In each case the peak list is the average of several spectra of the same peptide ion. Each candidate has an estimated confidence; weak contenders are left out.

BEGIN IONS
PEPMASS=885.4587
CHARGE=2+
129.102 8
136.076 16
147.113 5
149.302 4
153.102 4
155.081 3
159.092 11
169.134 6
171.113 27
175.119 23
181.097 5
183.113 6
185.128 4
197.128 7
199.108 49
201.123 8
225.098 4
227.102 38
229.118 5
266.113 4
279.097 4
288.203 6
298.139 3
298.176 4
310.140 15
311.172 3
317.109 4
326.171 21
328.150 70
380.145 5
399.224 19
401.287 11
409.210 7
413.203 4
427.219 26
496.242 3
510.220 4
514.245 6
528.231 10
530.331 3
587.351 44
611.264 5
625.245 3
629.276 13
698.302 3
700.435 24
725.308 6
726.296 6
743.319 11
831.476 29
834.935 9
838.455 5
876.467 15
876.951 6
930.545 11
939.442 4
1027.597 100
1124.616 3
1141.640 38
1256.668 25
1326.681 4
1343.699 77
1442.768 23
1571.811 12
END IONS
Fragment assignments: 169.134 (int(PV-CO)), 171.113 (a2), 175.119 (y1), 181.097 (b2-H2O), 197.128 (int(PV)), 199.108 (b2), 201.123 (int(EV-CO)), 227.102 (int(PE)), 229.118 (int(EV)), 288.203 (y2), 310.140 (b3-H2O), 311.172 (int(NPV)), 317.109 (int(SDN)), 326.171 (int(PEV)), 328.150 (b3), 399.224 (a4), 401.287 (y3), 409.210 (b4-H2O), 413.203 (int(PEVS)), 427.219 (b4), 496.242 (b5-H2O), 528.231 (int(PEVSD)), 530.331 (y4), 587.351 (y5), 611.264 (b6-H2O), 629.276 (b6), 700.435 (y6), 725.308 (b7-H2O), 726.296 (b7-NH3), 743.319 (b7), 831.476 (y7), 834.935 (y15++), 876.951 (parent-NH3++), 930.545 (y8), 939.442 (b9), 1027.597 (y9), 1124.616 (y10-NH3), 1141.640 (y10), 1256.668 (y11), 1326.681 (y12-NH3), 1343.699 (y12), 1442.768 (y13), 1571.811 (y14)
Leading candidate: TPEVSDNPVMIGELLR
Match probability: 0.99
Runners-up: none in contention
Molecular formula: C76H128N20O26S; Monoisotopic mass: 1768.9029 Da; Matched intensity: 87%; Source protein: Hydrogenase-1 operon protein HyaE (hyaE, P19931); Location: 48-63; Species: Escherichia coli

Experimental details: The origin of the sample is Escherichia coli. Note that fragmentation was by HCD.